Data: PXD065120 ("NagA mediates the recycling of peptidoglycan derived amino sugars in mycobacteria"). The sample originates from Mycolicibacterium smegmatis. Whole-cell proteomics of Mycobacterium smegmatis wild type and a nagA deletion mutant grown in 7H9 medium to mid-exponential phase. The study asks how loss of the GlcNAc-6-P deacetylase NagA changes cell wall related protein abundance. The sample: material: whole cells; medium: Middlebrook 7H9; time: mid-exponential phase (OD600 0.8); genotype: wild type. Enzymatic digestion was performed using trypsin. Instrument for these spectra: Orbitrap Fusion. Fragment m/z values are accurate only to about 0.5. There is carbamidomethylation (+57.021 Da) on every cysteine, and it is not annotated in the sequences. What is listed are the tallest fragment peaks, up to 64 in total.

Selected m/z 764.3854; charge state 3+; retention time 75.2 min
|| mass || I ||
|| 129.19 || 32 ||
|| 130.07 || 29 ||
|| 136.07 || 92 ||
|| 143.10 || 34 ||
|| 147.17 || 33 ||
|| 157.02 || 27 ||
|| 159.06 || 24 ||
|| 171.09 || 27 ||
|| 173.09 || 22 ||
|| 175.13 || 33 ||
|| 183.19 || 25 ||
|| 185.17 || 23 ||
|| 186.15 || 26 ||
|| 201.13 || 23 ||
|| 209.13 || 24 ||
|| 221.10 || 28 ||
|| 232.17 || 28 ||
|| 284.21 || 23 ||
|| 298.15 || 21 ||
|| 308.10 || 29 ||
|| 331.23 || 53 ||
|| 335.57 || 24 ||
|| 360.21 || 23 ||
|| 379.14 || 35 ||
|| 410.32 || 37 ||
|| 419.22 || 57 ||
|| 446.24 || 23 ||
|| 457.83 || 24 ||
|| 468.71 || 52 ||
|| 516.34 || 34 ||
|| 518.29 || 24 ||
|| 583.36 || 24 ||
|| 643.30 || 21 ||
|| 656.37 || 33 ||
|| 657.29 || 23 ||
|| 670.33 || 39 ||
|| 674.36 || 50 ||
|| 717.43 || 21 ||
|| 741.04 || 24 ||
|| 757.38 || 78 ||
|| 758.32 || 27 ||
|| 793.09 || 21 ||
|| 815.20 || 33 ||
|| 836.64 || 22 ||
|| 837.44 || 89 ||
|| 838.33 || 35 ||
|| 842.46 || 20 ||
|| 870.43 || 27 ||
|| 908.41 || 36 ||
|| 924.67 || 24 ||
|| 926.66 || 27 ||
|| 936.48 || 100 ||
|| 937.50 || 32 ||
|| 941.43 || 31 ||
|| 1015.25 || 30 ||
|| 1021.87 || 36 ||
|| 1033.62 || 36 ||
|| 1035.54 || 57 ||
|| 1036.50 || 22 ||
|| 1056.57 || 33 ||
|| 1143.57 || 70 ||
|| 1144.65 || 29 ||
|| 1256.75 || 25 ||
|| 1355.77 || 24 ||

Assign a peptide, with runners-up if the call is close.
  RFDPGTYVVLSDALSSHDVGR - 0.99

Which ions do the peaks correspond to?
m/z 129.19: a1
m/z 136.07: Y immonium
m/z 175.13: y1
m/z 232.17: y2
m/z 331.23: y3
m/z 419.22: b3
m/z 446.24: y4
m/z 468.71: b8^2
m/z 516.34: b4
m/z 518.29: b9^2
m/z 583.36: y5
m/z 656.37: b6-18
m/z 670.33: y6
m/z 674.36: b6
m/z 757.38: y7
m/z 758.32: y7 isotope
m/z 837.44: b7
m/z 838.33: b7 isotope
m/z 870.43: y8
m/z 936.48: b8
m/z 937.50: b8 isotope
m/z 941.43: y9
m/z 1035.54: b9
m/z 1036.50: b9 isotope
m/z 1056.57: y10
m/z 1143.57: y11
m/z 1144.65: y11 isotope
m/z 1256.75: y12
m/z 1355.77: y13

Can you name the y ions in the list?
y1, y2, y3, y4, y5, y6, y7, y8, y9, y10, y11, y12 and y13.